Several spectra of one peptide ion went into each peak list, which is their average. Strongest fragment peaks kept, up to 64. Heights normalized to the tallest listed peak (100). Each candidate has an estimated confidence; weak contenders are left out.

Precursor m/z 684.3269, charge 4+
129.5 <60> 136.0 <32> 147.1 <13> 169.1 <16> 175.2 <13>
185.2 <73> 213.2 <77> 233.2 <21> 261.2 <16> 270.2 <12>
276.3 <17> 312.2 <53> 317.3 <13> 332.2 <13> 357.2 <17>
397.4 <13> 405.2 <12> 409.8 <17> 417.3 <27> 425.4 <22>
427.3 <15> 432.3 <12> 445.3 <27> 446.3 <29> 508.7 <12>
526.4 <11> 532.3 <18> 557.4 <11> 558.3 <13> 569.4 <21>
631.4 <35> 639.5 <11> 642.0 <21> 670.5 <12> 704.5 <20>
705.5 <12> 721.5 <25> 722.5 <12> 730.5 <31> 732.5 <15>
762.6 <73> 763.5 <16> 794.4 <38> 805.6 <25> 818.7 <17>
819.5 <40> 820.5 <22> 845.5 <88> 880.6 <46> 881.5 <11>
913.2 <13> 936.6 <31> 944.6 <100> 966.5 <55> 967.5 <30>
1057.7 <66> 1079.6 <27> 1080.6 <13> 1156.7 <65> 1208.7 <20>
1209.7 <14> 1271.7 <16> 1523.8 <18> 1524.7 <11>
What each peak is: 147.1: y1 | 317.3: y3 | 432.3: y4 | 569.4: y5 | 732.5: y6 | 819.5: y7 | 966.5: y8 | 1079.6: y9 | 1208.7: y10 | 670.5: y11++ | 1523.8: y13 | 762.6: y13++ | 508.7: y13+++ | 276.3: b2 | 721.5: b6 | 409.8: b7++ | 427.3: b4-NH3 | 136.0: immonium Y | 722.5: b6 isotope | 820.5: y7 isotope | 967.5: y8 isotope | 1080.6: y9 isotope | 1524.7: y13 isotope
Possible identities: {"FKPAYNPYTEPSMEIFSYHDGLK": "99%"}
PTMs: none | Monoisotopic mass: 2733.2785 Da | Order not fixed by the main ion series: F1-K2, P3-N6, Y8-E10, P11-S12, G21-L22

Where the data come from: Organism(s): Zea mays. The experiment used HCD for fragmentation. MS2 resolution: low (0.5 m/z tolerance).